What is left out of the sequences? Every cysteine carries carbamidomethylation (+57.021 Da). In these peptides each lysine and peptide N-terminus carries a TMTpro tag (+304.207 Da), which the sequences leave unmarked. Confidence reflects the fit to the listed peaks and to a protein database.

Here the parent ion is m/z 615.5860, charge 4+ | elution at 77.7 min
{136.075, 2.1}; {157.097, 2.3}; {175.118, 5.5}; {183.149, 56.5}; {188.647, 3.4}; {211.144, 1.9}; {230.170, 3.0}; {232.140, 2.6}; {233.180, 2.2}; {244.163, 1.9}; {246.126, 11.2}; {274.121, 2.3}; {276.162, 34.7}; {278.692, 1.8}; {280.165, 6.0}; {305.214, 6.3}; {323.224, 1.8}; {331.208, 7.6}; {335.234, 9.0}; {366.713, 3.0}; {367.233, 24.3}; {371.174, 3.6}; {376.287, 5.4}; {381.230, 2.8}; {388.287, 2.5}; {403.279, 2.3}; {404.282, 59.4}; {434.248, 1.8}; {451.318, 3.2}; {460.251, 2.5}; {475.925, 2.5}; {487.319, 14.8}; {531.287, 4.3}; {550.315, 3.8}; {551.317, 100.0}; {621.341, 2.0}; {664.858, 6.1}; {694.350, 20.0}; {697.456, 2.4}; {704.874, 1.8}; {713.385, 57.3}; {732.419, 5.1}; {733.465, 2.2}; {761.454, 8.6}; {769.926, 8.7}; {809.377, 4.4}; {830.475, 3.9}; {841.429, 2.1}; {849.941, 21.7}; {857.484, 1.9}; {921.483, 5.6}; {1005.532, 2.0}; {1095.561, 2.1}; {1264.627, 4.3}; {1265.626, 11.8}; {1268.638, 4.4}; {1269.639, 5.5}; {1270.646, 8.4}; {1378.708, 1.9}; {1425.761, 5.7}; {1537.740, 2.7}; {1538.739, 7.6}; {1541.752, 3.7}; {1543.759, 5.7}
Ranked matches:
1) VM(ox)PICLPSKDYAEVGR: confident
Mods: oxidation on M2; Molecular formula: C96[13C]14H181N23[15N]4O31S2; Monoisotopic mass: 2458.3209 Da; Precursor mass error: -2.5 ppm; Explained intensity: 72%; Backbone bonds with an ion: 14 of 15; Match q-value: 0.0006; Protein's organism: Homo sapiens; Stretches of unproven order: P3-I4
Peak labels: imm(Y) = 136.08, int VG = 157.10, y1 = 175.12, int PI-28 = 183.15, int PI = 211.14, y2 = 232.14, int IC-28 = 246.13, int IC = 274.12, whole tag = 305.21, y3 = 331.21, int PIC = 371.17, a1 = 376.29, b1 = 404.28, y4 = 460.25, y10^3+ = 475.93, b2-64 = 487.32, y5 = 531.29, b2 = 551.32, y8^2+ = 621.34, y9^2+ = 664.86, y6 = 694.35, b4-64 = 697.46, y10-17^2+ = 704.87, y10^2+ = 713.39, int PSKD = 732.42, b4 = 761.45, y11^2+ = 769.93, y7 = 809.38, y12-17^2+ = 841.43, y12^2+ = 849.94, b5-64 = 857.48, b5 = 921.48, y10 = 1425.76

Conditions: Sampled organism(s): Homo sapiens. Protease: trypsin. The fragmentation method was HCD, and the measurements were made on Orbitrap Exploris 480.